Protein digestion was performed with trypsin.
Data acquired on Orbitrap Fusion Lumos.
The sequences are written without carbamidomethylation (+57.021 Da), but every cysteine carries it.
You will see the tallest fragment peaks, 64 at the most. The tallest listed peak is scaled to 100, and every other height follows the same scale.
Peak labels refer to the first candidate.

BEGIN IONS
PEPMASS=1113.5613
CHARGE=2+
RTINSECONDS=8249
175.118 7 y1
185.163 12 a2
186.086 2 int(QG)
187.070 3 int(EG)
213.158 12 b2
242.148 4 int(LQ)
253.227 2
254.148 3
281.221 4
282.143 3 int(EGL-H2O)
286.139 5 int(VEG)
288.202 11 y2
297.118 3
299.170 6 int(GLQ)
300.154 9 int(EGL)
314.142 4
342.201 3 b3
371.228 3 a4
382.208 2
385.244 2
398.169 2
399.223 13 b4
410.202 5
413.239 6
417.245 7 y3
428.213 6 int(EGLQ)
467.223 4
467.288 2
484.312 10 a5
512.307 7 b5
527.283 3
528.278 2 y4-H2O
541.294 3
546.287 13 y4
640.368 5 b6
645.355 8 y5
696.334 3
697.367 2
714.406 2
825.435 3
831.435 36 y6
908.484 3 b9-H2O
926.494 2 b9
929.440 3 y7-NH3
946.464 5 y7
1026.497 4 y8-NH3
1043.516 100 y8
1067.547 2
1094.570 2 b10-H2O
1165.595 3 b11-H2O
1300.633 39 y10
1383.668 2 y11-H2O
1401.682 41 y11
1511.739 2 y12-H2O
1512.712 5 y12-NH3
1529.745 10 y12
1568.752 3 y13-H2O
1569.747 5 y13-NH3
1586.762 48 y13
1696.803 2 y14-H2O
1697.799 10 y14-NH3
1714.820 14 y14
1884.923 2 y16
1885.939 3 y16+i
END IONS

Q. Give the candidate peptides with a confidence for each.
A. LVEGLQGQTWAPDWVEELR, probability 99%

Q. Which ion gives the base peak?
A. The ion y8 gives the peak at m/z 1043.516; it corresponds to the last 8 residues (PDWVEELR), charge 1+.